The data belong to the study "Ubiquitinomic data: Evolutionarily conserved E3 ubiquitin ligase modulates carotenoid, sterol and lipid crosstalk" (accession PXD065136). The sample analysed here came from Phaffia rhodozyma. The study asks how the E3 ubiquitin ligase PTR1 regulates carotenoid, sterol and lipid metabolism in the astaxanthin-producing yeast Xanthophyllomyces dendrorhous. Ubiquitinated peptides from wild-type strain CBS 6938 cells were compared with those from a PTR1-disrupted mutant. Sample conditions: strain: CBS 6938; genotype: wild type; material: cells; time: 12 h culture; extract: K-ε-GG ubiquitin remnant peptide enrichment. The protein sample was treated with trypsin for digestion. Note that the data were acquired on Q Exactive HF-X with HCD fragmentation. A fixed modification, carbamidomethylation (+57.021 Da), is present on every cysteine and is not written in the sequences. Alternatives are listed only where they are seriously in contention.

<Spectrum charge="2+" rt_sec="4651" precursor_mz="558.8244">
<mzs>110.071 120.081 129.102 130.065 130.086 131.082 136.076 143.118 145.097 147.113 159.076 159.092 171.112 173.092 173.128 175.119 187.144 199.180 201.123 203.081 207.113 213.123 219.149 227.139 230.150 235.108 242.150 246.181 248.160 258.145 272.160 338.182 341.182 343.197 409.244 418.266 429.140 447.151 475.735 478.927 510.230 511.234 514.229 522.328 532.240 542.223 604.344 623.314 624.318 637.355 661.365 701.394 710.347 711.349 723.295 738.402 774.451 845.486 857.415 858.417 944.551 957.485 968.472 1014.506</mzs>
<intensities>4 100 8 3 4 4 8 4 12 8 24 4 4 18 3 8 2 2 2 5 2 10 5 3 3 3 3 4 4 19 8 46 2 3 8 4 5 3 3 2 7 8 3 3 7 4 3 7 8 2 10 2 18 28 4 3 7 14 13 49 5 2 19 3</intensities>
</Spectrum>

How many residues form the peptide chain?
Residue count: 11.

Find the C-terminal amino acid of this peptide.
K, that is, lysine.

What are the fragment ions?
[(147.113, "y_1"), (248.160, "y_2"), (418.266, "y_4"), (604.344, "y_5"), (661.365, "y_6"), (774.451, "y_7"), (845.486, "y_8"), (944.551, "y_9"), (173.092, "b_2"), (272.160, "b_3"), (343.197, "b_4"), (129.102, "y_1-H2O"), (130.086, "y_1-NH3"), (230.150, "y_2-H2O"), (145.097, "a_2"), (159.092, "immonium W")]

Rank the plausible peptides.
TAVALGWGITK (0.99)

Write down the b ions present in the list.
b2, b3 and b4.

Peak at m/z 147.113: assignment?
m/z 147.113 is due to y_1, that is, the last residue (K), charge 1+.